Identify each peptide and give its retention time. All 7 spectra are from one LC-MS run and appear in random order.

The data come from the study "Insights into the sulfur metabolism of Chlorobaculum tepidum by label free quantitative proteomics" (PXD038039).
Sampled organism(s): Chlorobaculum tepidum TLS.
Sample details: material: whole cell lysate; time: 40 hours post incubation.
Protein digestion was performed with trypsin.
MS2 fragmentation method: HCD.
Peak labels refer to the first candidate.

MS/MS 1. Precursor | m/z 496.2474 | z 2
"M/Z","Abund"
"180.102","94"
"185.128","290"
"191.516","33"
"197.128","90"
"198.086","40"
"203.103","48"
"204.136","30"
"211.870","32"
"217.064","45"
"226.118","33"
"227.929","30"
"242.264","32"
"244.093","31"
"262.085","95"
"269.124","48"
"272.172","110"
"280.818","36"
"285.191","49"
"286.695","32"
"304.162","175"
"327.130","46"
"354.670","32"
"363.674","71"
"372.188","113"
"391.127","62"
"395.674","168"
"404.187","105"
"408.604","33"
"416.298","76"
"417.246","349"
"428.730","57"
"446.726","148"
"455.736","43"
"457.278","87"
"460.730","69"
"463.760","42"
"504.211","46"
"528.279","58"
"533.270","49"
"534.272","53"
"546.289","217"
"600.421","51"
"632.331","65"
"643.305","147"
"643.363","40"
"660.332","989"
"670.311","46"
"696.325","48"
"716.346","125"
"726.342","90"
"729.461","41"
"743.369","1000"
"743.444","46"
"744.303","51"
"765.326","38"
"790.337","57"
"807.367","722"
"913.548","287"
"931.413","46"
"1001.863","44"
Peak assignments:
* 304.162 = y2+
* 417.246 = y3+
* 546.289 = y4+
* 660.332 = y5+
* 807.367 = y6+
* 404.187 = y6++
* 460.730 = y7++
* 185.128 = b2+
* 528.279 = y4-H2O+
* 643.305 = y5-NH3+
* 743.369 = y6-CH4SO+
* 790.337 = y6-NH3+
* 372.188 = y6-CH4SO++
* 395.674 = y6-NH3++
* 428.730 = y7-CH4SO++
* 244.093 = int. NE
* 262.085 = int. M(+15.99)N
* 391.127 = int. M(+15.99)NE
* 504.211 = int. LM(+15.99)NE
Sequences that fit: {"ALM(+15.99)NELER": "high, 99%"}
Looks chimeric with: TTEDKPSEAILKR/3 at m/z 496.61, with b2+ 203.103, y3+ 416.298, y5+ 600.421, y6+ 729.461, y8+ 913.548
tR = 57.6 min

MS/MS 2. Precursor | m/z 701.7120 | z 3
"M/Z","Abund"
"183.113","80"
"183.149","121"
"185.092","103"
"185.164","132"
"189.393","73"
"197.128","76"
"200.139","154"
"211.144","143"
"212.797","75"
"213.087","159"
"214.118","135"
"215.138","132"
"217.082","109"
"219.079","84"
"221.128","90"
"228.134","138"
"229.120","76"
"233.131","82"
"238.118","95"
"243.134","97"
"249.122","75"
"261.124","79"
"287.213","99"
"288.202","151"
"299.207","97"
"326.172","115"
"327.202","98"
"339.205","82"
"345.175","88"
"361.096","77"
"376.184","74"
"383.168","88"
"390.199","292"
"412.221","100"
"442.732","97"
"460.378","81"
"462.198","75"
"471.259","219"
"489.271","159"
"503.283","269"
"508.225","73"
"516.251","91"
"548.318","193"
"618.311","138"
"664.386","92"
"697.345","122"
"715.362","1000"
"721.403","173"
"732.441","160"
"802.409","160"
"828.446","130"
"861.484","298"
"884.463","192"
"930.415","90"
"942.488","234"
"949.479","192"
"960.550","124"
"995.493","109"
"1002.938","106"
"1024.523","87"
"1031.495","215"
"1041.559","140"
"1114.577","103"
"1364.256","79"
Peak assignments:
* 390.199 = y4+
* 503.283 = y5+
* 618.311 = y6+
* 715.362 = y7+
* 828.446 = y8+
* 942.488 = y9+
* 1041.559 = y10+
* 228.134 = b3+
* 327.202 = b4+
* 802.409 = b9+
* 949.479 = b10+
* 697.345 = y7-H2O+
* 1024.523 = y10-NH3+
* 200.139 = a3+
* 299.207 = a4+
* 214.118 = int. GGV
* 326.172 = int. LPD
Sequences that fit: {"LGGVVASM(+15.99)AFIVNLPDIGGEK": "high, 99%"}
tR = 173.4 min

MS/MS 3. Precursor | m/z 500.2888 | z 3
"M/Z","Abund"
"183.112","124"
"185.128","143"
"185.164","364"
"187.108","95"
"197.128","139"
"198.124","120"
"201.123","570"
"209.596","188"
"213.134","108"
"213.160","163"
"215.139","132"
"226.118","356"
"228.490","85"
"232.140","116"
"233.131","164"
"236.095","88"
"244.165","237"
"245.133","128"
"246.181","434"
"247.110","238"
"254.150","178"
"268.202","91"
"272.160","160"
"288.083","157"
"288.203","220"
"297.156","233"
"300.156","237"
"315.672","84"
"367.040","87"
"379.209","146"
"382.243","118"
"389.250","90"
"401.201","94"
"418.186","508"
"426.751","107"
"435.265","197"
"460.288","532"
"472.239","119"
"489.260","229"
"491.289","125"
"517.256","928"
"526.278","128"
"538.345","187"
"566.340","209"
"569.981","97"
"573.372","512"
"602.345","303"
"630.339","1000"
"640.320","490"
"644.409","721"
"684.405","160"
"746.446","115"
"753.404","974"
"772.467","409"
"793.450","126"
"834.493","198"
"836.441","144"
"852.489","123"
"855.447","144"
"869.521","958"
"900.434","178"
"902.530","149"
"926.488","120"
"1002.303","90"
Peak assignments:
* 288.203 = y2+
* 389.250 = y3+
* 460.288 = y4+
* 573.372 = y5+
* 644.409 = y6+
* 772.467 = y7+
* 869.521 = y8+
* 435.265 = y8++
* 418.186 = b3+
* 209.596 = b3++
* 517.256 = b4+
* 630.339 = b5+
* 315.672 = b5++
* 855.447 = b7+
* 926.488 = b8+
* 852.489 = y8-NH3+
* 426.751 = y8-NH3++
* 566.340 = b5-CH4SO+
* 489.260 = a4+
* 602.345 = a5+
* 185.128 = int. AL
* 185.164 = int. VL-CO
* 197.128 = int. TL-H2O
* 198.124 = int. PQ-CO
* 213.160 = int. VL
* 215.139 = int. TL
* 226.118 = int. PQ
* 247.110 = int. M(+15.99)V
* 297.156 = int. PQA
Sequences that fit: {"RNM(+15.99)VLPQALATLR": "high, 99%"}
tR = 127.3 min

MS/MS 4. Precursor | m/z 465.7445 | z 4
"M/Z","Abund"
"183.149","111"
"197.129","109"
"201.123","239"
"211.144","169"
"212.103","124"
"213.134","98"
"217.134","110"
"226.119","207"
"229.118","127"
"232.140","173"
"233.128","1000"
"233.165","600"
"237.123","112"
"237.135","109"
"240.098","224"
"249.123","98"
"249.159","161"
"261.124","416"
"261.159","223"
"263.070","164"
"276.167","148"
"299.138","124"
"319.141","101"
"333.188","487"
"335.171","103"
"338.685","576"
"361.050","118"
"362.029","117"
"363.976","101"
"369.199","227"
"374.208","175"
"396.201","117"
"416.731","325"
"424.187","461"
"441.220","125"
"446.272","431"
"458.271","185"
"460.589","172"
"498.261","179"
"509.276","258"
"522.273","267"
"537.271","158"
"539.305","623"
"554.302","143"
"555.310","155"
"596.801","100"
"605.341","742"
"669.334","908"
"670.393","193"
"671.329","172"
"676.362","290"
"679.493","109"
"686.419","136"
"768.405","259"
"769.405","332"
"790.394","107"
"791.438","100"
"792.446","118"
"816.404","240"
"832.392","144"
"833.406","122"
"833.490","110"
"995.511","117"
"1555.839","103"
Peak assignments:
* 232.140 = y2+
* 369.199 = y3+
* 539.305 = y5+
* 676.362 = y6+
* 338.685 = y6++
* 416.731 = y8++
* 995.511 = y9+
* 498.261 = y9++
* 211.144 = b2+
* 374.208 = b3+
* 537.271 = b4+
* 522.273 = y5-NH3+
* 596.801 = y11-H2O++
* 816.404 = y14-H2O++
* 183.149 = a2+
* 509.276 = a4+
* 424.187 = int. PYY
Sequences that fit: {"LPYYINTYGVHGIHGR": "high, 99%"}
tR = 114.6 min

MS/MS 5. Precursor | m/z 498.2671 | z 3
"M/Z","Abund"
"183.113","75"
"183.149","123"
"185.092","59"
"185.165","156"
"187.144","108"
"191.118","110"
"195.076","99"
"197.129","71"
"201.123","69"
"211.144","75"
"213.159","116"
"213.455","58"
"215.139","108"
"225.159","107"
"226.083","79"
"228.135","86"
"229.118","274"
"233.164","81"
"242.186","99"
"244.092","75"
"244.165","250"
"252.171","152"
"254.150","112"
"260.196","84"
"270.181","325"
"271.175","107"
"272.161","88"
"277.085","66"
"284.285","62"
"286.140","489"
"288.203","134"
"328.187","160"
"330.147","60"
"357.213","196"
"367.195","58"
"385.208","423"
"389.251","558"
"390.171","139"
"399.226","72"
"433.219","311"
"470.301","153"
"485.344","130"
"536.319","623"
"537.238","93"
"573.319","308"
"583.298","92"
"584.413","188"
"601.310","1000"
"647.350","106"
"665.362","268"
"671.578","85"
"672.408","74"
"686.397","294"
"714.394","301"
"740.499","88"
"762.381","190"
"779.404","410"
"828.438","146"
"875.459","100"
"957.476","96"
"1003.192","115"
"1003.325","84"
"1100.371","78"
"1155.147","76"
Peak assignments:
* 288.203 = y2+
* 389.251 = y3+
* 536.319 = y4+
* 665.362 = y5+
* 779.404 = y6+
* 433.219 = b3+
* 601.310 = b5+
* 714.394 = b6+
* 828.438 = b7+
* 957.476 = b8+
* 271.175 = y2-NH3+
* 647.350 = y5-H2O+
* 762.381 = y6-NH3+
* 875.459 = y7-NH3+
* 583.298 = b5-H2O+
* 573.319 = a5+
* 686.397 = a6+
* 187.144 = int. TI-CO
* 197.129 = int. TI-H2O
* 215.139 = int. TI
* 226.083 = int. NE-H2O
* 228.135 = int. LN
* 244.092 = int. NE
Sequences that fit: {"ERFPALNEFTIR": "high, 99%"}
Looks chimeric with: M(+15.99)ELFLTGVVLKPK/3 at m/z 497.63, with y2+ 244.165, b2+ 277.085, b3+ 390.171, y4+ 485.344, b4+ 537.238, y5+ 584.413, y7+ 740.499
tR = 137.0 min

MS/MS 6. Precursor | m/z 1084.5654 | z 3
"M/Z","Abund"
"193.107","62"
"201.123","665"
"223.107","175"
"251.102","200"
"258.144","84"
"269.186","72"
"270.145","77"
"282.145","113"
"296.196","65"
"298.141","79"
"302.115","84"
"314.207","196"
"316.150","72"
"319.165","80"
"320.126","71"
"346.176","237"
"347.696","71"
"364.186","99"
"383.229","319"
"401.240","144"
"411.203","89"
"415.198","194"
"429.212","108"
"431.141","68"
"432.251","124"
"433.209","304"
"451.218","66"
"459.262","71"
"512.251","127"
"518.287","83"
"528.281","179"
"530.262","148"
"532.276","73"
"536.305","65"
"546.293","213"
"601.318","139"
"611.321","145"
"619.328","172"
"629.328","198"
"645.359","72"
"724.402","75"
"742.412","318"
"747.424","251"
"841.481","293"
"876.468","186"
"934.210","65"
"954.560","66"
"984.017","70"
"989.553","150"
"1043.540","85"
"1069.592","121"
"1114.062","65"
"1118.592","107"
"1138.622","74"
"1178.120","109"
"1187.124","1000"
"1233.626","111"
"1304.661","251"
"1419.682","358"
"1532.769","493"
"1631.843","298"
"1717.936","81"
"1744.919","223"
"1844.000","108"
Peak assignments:
* 518.287 = y4+
* 619.328 = y5+
* 747.424 = y6+
* 876.468 = y7+
* 989.553 = y8+
* 1118.592 = y9+
* 1233.626 = y10+
* 1304.661 = y11+
* 1419.682 = y12+
* 1532.769 = y13+
* 1631.843 = y14+
* 1744.919 = y15+
* 1844.000 = y16+
* 1187.124 = y21++
* 201.123 = b2+
* 314.207 = b3+
* 401.240 = b4+
* 258.144 = y2-H2O+
* 601.318 = y5-H2O+
* 1178.120 = y21-H2O++
* 296.196 = b3-H2O+
* 383.229 = b4-H2O+
* 546.293 = b5-H2O+
* 223.107 = int. SY-CO
* 251.102 = int. SY
* 282.145 = int. PPS
* 298.141 = int. LSD-H2O
* 316.150 = int. LSD
* 346.176 = int. LSY-H2O
* 364.186 = int. LSY
* 429.212 = int. PPSF
* 431.141 = int. DADE
* 433.209 = int. PSFT
* 451.218 = int. SYLS
* 530.262 = int. PPSFT
* 532.276 = int. PSFTV
* 629.328 = int. PPSFTV
* 645.359 = int. PSFTVL
Sequences that fit: {"SLLSYLSDPPSFTVLVLDADEIEKTELEK": "high, 99%"}
tR = 192.1 min

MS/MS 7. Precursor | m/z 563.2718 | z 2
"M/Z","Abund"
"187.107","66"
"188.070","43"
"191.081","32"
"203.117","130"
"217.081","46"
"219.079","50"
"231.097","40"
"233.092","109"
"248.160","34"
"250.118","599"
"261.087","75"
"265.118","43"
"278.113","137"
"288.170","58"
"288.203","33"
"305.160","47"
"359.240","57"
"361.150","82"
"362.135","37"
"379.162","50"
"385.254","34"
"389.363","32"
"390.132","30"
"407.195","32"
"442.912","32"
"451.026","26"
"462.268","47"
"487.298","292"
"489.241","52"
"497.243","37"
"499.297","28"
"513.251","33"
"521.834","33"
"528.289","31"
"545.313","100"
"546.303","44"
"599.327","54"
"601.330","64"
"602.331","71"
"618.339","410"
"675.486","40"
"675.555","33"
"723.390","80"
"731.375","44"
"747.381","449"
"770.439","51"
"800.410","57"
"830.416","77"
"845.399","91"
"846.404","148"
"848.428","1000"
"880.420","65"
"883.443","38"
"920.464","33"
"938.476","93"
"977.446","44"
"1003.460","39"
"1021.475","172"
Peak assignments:
* 288.203 = y2+
* 359.240 = y3+
* 487.298 = y5+
* 618.339 = y6+
* 747.381 = y7+
* 848.428 = y8+
* 278.113 = b2+
* 379.162 = b3+
* 830.416 = y8-H2O+
* 497.243 = y9-H2O++
* 261.087 = b2-NH3+
* 361.150 = b3-H2O+
* 362.135 = b3-NH3+
* 250.118 = a2+
* 231.097 = int. TE
* 265.118 = int. YT
Sequences that fit: {"NYTEMGAALR": "high, 99%"}
tR = 78.8 min